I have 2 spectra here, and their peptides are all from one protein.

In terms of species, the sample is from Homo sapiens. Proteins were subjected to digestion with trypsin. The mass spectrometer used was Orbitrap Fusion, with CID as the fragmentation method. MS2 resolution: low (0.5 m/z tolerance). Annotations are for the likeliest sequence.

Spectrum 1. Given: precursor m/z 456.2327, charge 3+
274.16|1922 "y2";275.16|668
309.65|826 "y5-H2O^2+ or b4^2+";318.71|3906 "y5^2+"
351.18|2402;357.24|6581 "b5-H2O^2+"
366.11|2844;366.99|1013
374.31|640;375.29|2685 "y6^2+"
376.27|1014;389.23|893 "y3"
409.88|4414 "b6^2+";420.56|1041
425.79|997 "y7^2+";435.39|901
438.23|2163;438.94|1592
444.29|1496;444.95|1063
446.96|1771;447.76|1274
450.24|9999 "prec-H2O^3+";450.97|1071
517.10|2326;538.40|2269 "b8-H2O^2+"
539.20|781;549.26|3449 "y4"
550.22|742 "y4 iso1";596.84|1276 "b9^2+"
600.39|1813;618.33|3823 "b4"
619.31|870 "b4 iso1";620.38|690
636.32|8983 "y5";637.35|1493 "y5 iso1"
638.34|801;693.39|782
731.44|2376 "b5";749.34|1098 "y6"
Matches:
* (+229.16)-TDATLSC(+57.02)DVR	near certain

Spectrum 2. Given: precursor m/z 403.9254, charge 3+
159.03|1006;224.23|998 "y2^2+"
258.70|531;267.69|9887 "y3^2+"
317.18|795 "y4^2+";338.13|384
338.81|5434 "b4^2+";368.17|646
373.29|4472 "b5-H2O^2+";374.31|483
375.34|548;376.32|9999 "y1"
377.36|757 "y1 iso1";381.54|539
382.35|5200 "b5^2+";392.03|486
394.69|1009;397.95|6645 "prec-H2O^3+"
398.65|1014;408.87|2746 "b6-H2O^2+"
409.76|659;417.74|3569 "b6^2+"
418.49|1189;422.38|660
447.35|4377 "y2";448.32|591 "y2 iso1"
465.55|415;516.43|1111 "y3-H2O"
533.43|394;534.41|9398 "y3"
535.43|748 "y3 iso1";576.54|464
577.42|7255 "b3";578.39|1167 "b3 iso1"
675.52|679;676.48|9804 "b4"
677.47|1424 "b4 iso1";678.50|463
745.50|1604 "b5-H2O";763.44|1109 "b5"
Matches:
* (+229.16)-LSFVSAK(+229.16)	very likely

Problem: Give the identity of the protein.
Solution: Nectin-2 (NECTIN2, Q92692).

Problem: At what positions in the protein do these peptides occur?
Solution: LSFVSAK (103-109), TDATLSCDVR (277-286).

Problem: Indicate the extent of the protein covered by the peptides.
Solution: They cover 17 of 538 residues (3%).